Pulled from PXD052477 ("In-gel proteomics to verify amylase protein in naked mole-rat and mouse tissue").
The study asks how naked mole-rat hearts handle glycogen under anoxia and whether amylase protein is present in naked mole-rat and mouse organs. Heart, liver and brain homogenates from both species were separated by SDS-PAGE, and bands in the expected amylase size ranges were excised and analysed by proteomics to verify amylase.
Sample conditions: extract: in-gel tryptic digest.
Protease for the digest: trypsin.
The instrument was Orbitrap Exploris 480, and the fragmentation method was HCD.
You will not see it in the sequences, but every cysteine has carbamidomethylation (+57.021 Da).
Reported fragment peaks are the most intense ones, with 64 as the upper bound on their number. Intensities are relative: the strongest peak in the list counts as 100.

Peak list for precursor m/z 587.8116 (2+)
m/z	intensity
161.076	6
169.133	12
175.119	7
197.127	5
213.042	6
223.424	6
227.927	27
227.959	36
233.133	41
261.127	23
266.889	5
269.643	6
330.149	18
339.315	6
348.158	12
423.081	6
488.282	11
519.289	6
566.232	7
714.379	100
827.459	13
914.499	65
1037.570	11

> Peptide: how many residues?
10 residues long.

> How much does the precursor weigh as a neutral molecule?
(m/z − 1.00728) × 2 = 1173.609 Da.

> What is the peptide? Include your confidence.
1. M[Oxidation]LSLPEELAR (prob. 99%)

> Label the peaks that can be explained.
714.379 → y(6)
914.499 → y(8)
233.133 → a(2)
261.127 → b(2)
330.149 → b(3)-H2O
827.459 → y(7)
348.158 → b(3)
488.282 → y(4)
175.119 → y(1)
197.127 → b(2)-CH4SO

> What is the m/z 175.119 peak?
At m/z 175.119: y(1), corresponding to the last residue (R), charge 1+.

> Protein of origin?
[Pyruvate dehydrogenase [acetyl-transferring]]-phosphatase 1, mitochondrial (Pdp1, Q3UV70, Mus musculus), residues 503 to 512 (shared; other genes: 2).

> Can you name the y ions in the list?
y1, y4, y6, y7 and y8.

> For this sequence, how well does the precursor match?
Since the calculated m/z is 587.8105, the error works out to +1.9 ppm.